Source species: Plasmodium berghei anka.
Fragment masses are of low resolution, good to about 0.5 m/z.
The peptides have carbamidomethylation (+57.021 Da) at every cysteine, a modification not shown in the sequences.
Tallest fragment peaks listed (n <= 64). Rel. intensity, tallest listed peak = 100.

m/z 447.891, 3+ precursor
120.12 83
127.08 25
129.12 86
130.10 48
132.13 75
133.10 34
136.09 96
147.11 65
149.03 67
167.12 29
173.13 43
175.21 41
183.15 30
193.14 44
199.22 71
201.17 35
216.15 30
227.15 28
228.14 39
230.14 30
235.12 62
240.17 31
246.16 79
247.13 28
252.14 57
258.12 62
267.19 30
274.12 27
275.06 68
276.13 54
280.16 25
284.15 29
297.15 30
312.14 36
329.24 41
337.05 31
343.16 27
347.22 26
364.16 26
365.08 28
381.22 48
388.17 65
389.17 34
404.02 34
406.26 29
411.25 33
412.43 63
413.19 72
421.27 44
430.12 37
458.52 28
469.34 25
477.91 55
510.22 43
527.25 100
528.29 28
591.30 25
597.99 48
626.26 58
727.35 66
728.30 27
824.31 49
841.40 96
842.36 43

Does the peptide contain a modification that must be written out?
No reportable modification.

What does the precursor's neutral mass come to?
Subtract 1.00728 from the m/z and multiply the result by 3: 1340.651 Da.

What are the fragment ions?
129.12 is y1-H2O, 147.11 is y1, 275.06 is b2, 276.13 is y2, 364.16 is y6²⁺, 388.17 is b3, 413.19 is y3, 421.27 is y7²⁺, 477.91 is y8²⁺, 527.25 is y4, 528.29 is y4 isotope, 626.26 is y5, 727.35 is y6, 728.30 is y6 isotope, 841.40 is y7, 842.36 is y7 isotope

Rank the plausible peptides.
NCLINTVNHEK
How sure: near certain